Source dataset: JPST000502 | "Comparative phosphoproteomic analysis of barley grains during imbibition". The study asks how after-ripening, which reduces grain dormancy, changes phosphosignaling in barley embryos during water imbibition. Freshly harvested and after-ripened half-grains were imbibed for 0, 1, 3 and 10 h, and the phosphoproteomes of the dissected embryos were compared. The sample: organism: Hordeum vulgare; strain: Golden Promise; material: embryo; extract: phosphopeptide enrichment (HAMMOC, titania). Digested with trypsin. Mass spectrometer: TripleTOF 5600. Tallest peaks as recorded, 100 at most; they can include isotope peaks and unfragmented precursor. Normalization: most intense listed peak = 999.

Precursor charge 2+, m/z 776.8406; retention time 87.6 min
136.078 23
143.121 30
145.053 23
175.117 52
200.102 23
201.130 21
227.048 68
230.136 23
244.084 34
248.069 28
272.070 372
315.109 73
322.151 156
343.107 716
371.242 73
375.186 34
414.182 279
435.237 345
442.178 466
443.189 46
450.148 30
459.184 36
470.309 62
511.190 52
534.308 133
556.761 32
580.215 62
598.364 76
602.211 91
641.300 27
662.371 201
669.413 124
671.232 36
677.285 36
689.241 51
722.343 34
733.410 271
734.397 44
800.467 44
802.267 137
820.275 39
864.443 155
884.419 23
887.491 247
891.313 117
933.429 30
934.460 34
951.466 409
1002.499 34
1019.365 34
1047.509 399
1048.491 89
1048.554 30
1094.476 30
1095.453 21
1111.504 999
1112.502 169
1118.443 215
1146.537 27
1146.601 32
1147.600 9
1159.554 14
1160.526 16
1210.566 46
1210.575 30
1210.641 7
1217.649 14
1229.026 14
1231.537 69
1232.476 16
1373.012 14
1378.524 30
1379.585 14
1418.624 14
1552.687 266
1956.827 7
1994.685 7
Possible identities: {"C[+57.0215]Q[-17.0265]AVC[+57.0215]SMAQVIM[+15.9949]R": "fairly confident, 90%"}
Calculated mass: 1551.6666 Da; Precursor mass error: +0.0 ppm; Intensity explained: 78%; Bond coverage: 11 of 12; Observed mass: 1551.667 Da
Identified fragments: 1111.504 (y9) | 343.107 (b3) | 442.178 (b4) | 951.466 (y8) | 1047.509 (y9-CH4SO) | 272.070 (b2) | 435.237 (y3) | 414.182 (a4) | 733.410 (y6) | 1118.443 (b10) | 662.371 (y5) | 1112.502 (y9 isotope) | 322.151 (y2) | 864.443 (y7) | 802.267 (b7-H2O) | 534.308 (y4) | 891.313 (b8) | 602.211 (b5) | 598.364 (y5-CH4SO) | 315.109 (a3) | 371.242 (y3-CH4SO) | 1231.537 (b11) | 470.309 (y4-CH4SO) | 175.117 (y1) | 689.241 (b6) | 820.275 (b7) | 671.232 (b6-H2O) | 934.460 (y8-NH3) | 1019.365 (b9) | 1210.575 (y10) | 1094.476 (y9-NH3) | 450.148 (internal-C[+57.0215]SMA) | 248.069 (internal-C[+57.0215]S) | 641.300 (y11++) | 200.102 (internal-AQ)